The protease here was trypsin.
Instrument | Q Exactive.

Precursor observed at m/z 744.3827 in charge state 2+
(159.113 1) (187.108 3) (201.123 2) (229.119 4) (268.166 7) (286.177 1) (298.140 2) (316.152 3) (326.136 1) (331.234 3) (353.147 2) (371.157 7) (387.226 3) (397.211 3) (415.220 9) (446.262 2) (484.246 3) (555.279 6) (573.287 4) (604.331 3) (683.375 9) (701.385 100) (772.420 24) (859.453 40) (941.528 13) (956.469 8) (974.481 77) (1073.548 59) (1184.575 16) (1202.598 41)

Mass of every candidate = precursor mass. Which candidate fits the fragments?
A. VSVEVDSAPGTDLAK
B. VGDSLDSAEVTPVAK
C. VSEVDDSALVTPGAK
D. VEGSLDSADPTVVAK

The answer is A, VSVEVDSAPGTDLAK. Match counts for b and y ions: 12 for A, 0 for B, 4 for C and 1 for D.

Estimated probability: 99%
Annotated peaks:
331.234 → y3 +LAK
446.262 → y4 +D
604.331 → y6 +GT
701.385 → y7 +P
772.420 → y8 +A
859.453 → y9 +S
974.481 → y10 +D
1073.548 → y11 +V
1202.598 → y12 +E
187.108 → b2 +VS
286.177 → b3 +V
415.220 → b4 +E
201.123 → y2-NH3
683.375 → y7-H2O
956.469 → y10-H2O
1184.575 → y12-H2O
268.166 → b3-H2O
397.211 → b4-H2O
159.113 → a2
387.226 → a4
229.119 → internal-VE
298.140 → internal-SVE-H2O
316.152 → internal-SVE
371.157 → internal-DSAP
555.279 → internal-PGTDLA